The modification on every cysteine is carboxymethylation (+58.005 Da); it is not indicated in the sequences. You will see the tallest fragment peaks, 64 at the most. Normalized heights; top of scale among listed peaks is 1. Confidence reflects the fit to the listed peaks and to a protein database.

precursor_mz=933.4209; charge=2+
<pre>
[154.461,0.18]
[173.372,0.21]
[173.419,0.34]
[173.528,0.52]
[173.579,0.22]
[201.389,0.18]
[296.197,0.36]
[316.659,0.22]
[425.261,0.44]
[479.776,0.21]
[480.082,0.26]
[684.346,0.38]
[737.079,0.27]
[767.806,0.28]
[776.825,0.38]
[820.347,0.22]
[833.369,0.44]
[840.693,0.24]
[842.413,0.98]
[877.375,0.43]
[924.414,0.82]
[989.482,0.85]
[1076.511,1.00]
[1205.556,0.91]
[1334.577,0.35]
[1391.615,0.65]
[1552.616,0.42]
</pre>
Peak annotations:
ion	m/z
y3	425.26
y6	684.35
y8	842.41
y9	989.48
y10	1076.51
y11	1205.56
y12	1334.58
y13	1391.62
y14	1552.62
y14++	776.83
y15++	833.37
b8	877.38
y14-H2O++	767.81
b3-H2O	296.20
prec-H2O++	924.41
Best candidate: LSLCGEESFGTGSDHIR, almost certain
Modified residues: only the fixed ones
Calculated mass: 1864.8261 Da
Explained intensity: 74%
Neutral mass: 1864.827 Da
Residues whose order the peaks leave open: L1-S2, G10-T11, G12-D14, H15-R17

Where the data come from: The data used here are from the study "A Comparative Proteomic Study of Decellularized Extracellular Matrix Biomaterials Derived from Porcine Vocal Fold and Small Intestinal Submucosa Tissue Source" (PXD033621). The sample analysed here came from Sus scrofa. Sample details: material: vocal fold; treatment: native (not decellularized). The peptides come from proteins digested with trypsin. Data were collected on Orbitrap Fusion.